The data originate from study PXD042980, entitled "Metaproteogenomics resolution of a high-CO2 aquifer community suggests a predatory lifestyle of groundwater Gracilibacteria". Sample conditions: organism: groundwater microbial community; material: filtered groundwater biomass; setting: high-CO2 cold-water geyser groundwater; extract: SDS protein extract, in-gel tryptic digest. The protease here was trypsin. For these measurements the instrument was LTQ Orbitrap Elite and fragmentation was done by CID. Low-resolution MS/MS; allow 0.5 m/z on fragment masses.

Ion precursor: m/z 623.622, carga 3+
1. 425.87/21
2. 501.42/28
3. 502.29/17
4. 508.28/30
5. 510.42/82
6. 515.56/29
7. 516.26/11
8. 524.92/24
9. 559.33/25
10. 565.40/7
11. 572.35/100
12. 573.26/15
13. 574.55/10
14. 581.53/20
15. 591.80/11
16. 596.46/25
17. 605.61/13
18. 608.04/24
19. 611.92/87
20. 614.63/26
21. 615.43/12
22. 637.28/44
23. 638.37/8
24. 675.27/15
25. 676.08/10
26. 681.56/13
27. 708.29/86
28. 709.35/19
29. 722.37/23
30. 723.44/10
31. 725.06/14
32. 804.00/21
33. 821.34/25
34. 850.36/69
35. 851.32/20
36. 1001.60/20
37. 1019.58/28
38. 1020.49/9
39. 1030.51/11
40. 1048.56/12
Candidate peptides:
* M[Oxidation]PSAVGYQPTLAEEM[Oxidation]GR: very strong
Intensity explained: 71%; Bonds covered: 7 of 16; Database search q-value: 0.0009; Precursor neutral mass: 1867.844 Da
Interpreted peaks: 508.28 is y4, 637.28 is y5, 708.29 is y6, 821.34 is y7, 1019.58 is y9, 510.42 is y9(2+), 574.55 is y10(2+), 559.33 is b6, 722.37 is b7, 850.36 is b8, 425.87 is b8(2+), 1048.56 is b10, 524.92 is b10(2+), 581.53 is b11(2+), 681.56 is b13(2+), 501.42 is y9-H2O(2+), 565.40 is y10-H2O(2+), 725.06 is y13-H2O(2+), 1030.51 is b10-H2O, 572.35 is b11-H2O(2+), 608.04 is b12-H2O(2+), 638.37 is y5 13C, 709.35 is y6 13C, 723.44 is b7 13C, 851.32 is b8 13C, 1020.49 is y9 13C